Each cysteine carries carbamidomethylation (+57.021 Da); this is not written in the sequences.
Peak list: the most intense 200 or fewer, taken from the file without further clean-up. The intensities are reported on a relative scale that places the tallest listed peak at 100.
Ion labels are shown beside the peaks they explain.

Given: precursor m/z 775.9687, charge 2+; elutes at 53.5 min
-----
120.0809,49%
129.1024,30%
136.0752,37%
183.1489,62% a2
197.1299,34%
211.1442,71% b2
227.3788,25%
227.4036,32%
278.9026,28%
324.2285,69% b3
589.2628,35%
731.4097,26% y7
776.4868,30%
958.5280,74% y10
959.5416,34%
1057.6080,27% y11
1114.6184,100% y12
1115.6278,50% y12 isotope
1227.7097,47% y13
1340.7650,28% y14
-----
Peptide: LPIIGVGGIDSVIAAR (0.90)
Mods: none | Monoisotopic mass: 1549.9192 Da | Mass error: +2.4 ppm | Measured neutral mass: 1549.923 Da

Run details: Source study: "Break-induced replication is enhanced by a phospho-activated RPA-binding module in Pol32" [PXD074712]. Species listed for the study: Escherichia coli and Saccharomyces cerevisiae. Sample conditions: material: recombinant Trx-Pol32 RBM (aa 248-264) fusion protein expressed in E. coli; treatment: in vitro kinase reaction with TAP-tagged Cdc5. Digestion: trypsin. Instrument: Orbitrap Exploris 480; fragmentation: HCD.